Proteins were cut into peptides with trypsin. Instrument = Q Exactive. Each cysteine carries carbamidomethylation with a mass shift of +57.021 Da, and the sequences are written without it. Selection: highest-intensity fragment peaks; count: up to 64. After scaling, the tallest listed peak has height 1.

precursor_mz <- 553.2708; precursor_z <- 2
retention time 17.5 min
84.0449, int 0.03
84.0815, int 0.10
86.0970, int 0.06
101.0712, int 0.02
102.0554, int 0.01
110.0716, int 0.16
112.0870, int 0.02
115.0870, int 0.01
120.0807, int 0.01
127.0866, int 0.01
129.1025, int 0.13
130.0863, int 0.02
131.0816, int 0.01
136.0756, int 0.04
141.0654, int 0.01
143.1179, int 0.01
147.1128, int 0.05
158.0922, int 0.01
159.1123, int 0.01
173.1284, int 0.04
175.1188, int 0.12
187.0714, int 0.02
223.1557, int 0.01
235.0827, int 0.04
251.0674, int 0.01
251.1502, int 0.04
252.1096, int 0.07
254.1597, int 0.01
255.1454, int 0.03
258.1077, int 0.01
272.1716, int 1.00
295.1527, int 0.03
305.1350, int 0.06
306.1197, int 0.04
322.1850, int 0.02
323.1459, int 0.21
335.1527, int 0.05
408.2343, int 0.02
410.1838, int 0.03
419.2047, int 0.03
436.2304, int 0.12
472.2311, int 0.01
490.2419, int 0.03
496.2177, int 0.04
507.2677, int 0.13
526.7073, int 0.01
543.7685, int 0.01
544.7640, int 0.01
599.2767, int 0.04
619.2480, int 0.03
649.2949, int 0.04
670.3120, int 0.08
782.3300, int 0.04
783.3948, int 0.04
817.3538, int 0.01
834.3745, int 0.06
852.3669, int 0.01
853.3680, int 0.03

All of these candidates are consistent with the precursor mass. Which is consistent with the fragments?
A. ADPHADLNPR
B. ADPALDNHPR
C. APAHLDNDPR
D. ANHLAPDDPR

D, sequence ANHLAPDDPR. Matched fragment ions of the b and y series: 4 for A, 4 for B, 3 for C and 9 for D.

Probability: 98%
Peak assignments:
y2: 272.1716
b3: 323.1459
immonium H: 110.0716
b5: 507.2677
b4: 436.2304
y1: 175.1188
y6: 670.3120
int(NH): 252.1096
b3-H2O: 305.1350
immonium L/I: 86.0970
b8: 834.3745
b3-NH3: 306.1197
int(HL): 251.1502
y7: 783.3948
y5: 599.2767
y2-NH3: 255.1454
b4-NH3: 419.2047
a3: 295.1527
b5-NH3: 490.2419
int(HLA): 322.1850
immonium R-NH3: 112.0870
a4: 408.2343
parent-NH3²⁺: 544.7640
y2-H2O: 254.1597
a2: 158.0922
b8-NH3: 817.3538
int(HL-CO): 223.1557